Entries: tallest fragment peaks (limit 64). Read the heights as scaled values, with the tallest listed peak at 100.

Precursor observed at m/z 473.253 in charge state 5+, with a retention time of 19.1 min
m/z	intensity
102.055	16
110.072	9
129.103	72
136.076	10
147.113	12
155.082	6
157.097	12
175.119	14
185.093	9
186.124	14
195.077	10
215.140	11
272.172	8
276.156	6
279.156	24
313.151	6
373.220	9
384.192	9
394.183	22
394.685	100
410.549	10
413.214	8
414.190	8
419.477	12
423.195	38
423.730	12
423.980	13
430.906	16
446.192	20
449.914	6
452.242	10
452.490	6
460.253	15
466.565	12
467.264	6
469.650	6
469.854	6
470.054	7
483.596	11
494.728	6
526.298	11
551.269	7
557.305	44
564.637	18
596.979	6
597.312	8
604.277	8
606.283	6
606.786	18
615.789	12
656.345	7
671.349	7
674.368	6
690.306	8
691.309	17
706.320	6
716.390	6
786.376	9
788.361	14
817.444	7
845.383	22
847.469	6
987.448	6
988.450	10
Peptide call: RRPGRPGPLSTDGTKDNPSTPR
Match confidence: 90%
Mods: none | Chemical formula: C97H164N36O33 | Calculated monoisotopic mass: 2361.2262 Da | Matched intensity: 25% | Backbone bonds with an ion: 10 of 21 | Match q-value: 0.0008 | Protein match: Neutrophil cytosol factor 1 (Ncf1, Q09014) | Species: Mus musculus | Observed mass: 2361.229 Da | Order not shown by the fragments: R1-D12
Peak assignments:
y1 175.119
y2 272.172
y5++ 279.156
y3 373.220
b12+++ 430.906
b13+++ 449.914
y4 460.253
precursor-H2O^5 469.650
precursor-H2O^5 M+1 469.854
precursor-H2O^5 M+2 470.054
b14+++ 483.596
b15+++ 526.298
y5 557.305
b16+++ 564.637
y6 671.349
b13++ 674.368
y7 786.376

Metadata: Sample: Mus musculus. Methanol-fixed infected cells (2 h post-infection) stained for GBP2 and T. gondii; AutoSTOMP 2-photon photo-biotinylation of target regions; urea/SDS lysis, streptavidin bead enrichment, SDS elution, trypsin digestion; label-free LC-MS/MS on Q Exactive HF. Sample conditions: strain: T. gondii ME49 expressing GFP and luciferase; material: bone marrow-derived dendritic cells; treatment: Toxoplasma gondii infection; time: 2 h post-infection. Proteins were digested with trypsin. Note that the data were acquired on Q Exactive HF with HCD fragmentation.